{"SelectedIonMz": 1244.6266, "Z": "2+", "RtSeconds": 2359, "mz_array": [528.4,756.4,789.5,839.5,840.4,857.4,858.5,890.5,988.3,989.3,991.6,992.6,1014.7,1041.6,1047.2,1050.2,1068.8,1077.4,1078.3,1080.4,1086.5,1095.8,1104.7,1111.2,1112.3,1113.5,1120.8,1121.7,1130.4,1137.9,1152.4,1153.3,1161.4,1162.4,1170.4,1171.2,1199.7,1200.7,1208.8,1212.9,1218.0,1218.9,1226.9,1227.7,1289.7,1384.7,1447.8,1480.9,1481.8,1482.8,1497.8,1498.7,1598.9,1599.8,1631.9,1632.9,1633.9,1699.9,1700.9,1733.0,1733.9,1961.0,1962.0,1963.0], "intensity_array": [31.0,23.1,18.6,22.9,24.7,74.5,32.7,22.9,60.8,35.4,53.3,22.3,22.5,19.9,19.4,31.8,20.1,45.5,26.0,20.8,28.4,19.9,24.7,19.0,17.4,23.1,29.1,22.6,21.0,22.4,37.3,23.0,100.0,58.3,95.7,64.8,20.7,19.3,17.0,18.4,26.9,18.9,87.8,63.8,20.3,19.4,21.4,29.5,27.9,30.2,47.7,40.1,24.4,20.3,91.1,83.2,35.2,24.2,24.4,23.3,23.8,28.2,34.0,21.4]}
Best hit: AAAASAAQNTPSGTNALTTSSSPLSVL (confidence 0.90)
Modifications: none | Molecular formula: C103H174N30O41 | Precursor mass error: -2.7 ppm | Precursor neutral mass: 2487.239 Da | Stretches of unproven order: A1-N9, P11-S12, G13-T14, N15-A16, P23-L27
What each peak is:
528.4: y5+
789.5: y8+
890.5: y9+
991.6: y10+
1104.7: y11+
1289.7: y13+
1447.8: y15+
1631.9: y17+
1733.0: y18+
756.4: b9+
857.4: b10+
1041.6: b12+
1199.7: b14+
1384.7: b16+
1497.8: b17+
1598.9: b18+
1699.9: b19+
1961.0: b22+
839.5: b10-H2O+
840.4: b10-NH3+
858.5: b10+ M+1
992.6: y10+ M+1
1200.7: b14+ M+1
1498.7: b17+ M+1
1599.8: b18+ M+1
1632.9: y17+ M+1
1700.9: b19+ M+1
1733.9: y18+ M+1
1962.0: b22+ M+1

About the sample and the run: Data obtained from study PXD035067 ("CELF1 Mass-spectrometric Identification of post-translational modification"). Sample from Homo sapiens. Sample conditions: strain: MCF-10A; material: cells, GFP-CELF1 immunoprecipitate gel band; genotype: overexpression of GFP-tagged wild-type CELF1; extract: chymotrypsin digest. Digested with chymotrypsin. Peptides were fragmented with CID and the spectra were recorded on Orbitrap Fusion Lumos. The fragment scans are low resolution (about ±0.5 m/z).